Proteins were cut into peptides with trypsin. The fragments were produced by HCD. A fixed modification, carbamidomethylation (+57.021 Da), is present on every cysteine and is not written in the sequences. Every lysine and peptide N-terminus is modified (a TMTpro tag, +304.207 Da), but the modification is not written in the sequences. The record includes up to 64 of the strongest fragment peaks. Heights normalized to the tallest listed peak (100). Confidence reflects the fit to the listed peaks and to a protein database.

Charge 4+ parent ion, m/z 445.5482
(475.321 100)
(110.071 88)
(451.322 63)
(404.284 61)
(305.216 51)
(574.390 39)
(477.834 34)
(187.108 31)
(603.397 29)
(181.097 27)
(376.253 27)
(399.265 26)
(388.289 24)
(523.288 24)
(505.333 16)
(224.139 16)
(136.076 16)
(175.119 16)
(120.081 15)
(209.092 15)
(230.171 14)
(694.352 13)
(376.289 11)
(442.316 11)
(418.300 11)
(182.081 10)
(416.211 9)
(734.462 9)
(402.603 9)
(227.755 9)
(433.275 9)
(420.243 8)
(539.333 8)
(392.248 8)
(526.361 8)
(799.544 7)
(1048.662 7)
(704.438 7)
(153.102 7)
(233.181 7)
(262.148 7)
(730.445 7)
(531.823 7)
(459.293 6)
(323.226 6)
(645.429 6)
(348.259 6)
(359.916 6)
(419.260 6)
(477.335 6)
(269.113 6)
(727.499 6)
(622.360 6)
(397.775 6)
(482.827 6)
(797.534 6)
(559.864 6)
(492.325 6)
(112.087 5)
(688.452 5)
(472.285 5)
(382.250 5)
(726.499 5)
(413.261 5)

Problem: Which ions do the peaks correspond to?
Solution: y1+ +K = 451.322, y2++ +K = 442.316, y3++ +A = 477.834, y4++ +P = 526.361, y6++ +AT[-18.0106] = 603.397, y6+++ = 402.603, y8++ +AV = 688.452, b1+ +V = 404.284, b2+ +A = 475.321, b3+ +V = 574.390, b4+ +A = 645.429, a1+ = 376.289, cleaved tag = 305.216

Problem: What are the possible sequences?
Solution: VAVAT[-18.0106]PAKK
Confidence in the match: 0.90